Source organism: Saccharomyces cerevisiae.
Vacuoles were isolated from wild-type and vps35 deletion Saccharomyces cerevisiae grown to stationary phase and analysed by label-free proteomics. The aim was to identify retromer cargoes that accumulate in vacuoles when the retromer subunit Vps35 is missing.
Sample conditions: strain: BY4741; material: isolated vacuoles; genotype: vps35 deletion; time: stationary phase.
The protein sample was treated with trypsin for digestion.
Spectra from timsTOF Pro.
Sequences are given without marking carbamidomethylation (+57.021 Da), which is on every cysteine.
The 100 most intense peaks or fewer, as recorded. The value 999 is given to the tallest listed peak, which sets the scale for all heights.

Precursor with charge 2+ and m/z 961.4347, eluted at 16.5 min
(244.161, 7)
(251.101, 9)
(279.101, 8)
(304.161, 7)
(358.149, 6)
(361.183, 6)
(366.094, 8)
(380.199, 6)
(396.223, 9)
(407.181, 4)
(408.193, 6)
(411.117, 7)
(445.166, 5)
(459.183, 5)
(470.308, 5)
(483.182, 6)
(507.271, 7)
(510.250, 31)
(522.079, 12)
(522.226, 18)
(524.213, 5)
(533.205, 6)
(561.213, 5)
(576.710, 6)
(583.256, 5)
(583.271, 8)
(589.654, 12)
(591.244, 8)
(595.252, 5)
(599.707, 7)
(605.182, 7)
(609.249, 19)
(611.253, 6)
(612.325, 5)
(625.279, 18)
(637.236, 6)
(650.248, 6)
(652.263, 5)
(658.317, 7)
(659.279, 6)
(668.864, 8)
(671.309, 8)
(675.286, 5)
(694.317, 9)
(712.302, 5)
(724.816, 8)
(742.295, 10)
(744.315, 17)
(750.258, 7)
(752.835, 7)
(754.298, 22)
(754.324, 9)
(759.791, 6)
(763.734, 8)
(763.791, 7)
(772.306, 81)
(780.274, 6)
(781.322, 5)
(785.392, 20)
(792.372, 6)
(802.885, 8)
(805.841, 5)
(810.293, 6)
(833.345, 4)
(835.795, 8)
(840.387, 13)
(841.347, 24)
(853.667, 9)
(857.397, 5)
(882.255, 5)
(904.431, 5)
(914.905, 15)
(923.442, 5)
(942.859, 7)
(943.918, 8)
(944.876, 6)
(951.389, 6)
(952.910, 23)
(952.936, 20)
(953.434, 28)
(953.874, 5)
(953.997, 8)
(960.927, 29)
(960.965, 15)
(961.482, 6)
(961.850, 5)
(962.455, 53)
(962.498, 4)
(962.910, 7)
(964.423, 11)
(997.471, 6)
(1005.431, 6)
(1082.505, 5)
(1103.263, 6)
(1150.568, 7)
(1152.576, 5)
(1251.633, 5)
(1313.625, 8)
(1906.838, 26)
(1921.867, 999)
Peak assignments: 510.250: y_4; 625.279: y_5; 841.347: y_7; 1150.568: y_10; 1313.625: y_11; 522.226: b_4; 609.249: b_5; 772.306: b_6; 591.244: b_5-H2O; 754.298: b_6-H2O; 951.389: b_8-NH3; 583.271: b_10-NH3++; 805.841: b_14-H2O++; 744.315: a_6; 952.936: precursor-NH3++; 1921.867: precursor; 953.434: precursor-NH3++ 13C
Leading candidate: DKYDSYPVLTDDDTFK, probable, 90%
Modified residues: none | Chemical formula: C86H124N18O32 | Calculated mass: 1920.8629 Da | Precursor mass error: -4.2 ppm | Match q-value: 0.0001 | Protein: Trehalose synthase complex regulatory subunit TSL1 (TSL1, P38427) | Measured neutral mass: 1920.855 Da